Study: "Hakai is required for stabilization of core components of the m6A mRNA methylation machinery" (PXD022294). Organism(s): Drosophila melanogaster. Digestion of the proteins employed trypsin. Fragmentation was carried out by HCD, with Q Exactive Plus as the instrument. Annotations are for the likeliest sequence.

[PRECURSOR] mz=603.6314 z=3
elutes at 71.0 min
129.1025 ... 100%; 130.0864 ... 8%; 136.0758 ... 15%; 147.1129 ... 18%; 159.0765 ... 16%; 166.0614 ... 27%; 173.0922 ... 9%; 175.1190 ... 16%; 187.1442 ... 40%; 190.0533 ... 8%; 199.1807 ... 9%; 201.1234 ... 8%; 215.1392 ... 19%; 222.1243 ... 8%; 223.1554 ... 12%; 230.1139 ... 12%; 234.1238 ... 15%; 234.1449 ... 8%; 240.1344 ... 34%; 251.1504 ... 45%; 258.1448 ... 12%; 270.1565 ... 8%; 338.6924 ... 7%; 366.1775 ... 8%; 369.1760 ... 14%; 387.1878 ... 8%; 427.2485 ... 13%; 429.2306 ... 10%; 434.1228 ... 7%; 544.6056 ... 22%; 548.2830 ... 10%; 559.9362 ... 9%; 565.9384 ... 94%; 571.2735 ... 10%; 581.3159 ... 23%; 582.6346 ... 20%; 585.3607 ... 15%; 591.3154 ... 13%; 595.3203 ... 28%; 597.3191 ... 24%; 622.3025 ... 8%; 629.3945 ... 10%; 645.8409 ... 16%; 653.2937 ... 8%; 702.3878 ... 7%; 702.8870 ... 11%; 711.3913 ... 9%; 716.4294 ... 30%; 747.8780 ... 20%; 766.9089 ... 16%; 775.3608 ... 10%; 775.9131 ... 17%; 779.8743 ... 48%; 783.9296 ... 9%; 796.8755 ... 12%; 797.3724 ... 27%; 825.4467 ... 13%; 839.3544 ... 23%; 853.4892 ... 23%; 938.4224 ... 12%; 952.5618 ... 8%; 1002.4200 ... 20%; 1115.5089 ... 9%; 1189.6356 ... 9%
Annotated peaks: y1 at 147.1129; y2 at 234.1449; y6 at 653.2937; y8 at 839.3544; y9 at 1002.4200; y10 at 1115.5089; y11++ at 622.3025; y14++ at 779.8743; y15+++ at 565.9384; b2 at 251.1504; b3 at 366.1775; y1-H2O at 129.1025; y1-NH3 at 130.0864; y8-CH4SO at 775.3608; y9-CH4SO at 938.4224; y14-CH4SO++ at 747.8780; b5-H2O at 548.2830; b6-H2O++ at 338.6924; a2 at 223.1554; imm. Y at 136.0758
Likeliest peptide: IHDSLKLYGENSAM(+15.99)SK, near certain
Mods: oxidation on M14; Chemical formula: C77H125N21O27S; Theoretical neutral mass: 1807.8774 Da; Bond coverage: 10 of 15; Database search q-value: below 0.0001; Measured neutral mass: 1807.872 Da